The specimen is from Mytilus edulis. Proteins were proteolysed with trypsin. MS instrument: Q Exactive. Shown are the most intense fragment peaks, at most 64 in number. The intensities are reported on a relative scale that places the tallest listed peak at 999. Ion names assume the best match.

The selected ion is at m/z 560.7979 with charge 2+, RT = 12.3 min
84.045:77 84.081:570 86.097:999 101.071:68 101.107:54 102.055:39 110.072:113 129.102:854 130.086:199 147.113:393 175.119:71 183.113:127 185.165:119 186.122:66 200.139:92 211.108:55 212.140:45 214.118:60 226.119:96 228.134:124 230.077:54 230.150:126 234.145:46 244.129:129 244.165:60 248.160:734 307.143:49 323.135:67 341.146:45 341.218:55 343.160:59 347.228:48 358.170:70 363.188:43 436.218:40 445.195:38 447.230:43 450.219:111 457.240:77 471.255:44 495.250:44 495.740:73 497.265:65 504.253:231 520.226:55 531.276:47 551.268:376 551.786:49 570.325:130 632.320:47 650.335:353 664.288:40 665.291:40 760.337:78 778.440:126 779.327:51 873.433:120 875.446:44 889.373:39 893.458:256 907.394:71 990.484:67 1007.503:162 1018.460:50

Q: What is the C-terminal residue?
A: Lysine, i.e. K.

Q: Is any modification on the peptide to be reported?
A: Nope.

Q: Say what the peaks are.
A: 147.11 -> y1, 248.16 -> y2, 363.19 -> y3, 450.22 -> y4, 551.27 -> y5, 650.34 -> y6, 893.46 -> y8, 447.23 -> y8 2+, 1007.50 -> y9, 504.25 -> y9 2+, 228.13 -> b2, 343.16 -> b3, 471.26 -> b4, 570.33 -> b5, 873.43 -> b8, 129.10 -> y1-H2O, 130.09 -> y1-NH3, 230.15 -> y2-H2O, 632.32 -> y6-H2O, 875.45 -> y8-H2O, 495.25 -> y9-H2O 2+, 495.74 -> y9-NH3 2+, 211.11 -> b2-NH3, 200.14 -> a2, 551.79 -> precursor-H2O 2+, 230.08 -> internal-ND, 244.13 -> internal-DK, 358.17 -> internal-NDK, 457.24 -> internal-NDKV, 84.08 -> imm(K-NH3), 86.10 -> imm(L/I), 101.11 -> imm(K)

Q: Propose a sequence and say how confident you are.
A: {"INDKVTSDTK": 0.99}

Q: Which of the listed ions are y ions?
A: y1, y2, y3, y4, y5, y6, y8 and y9.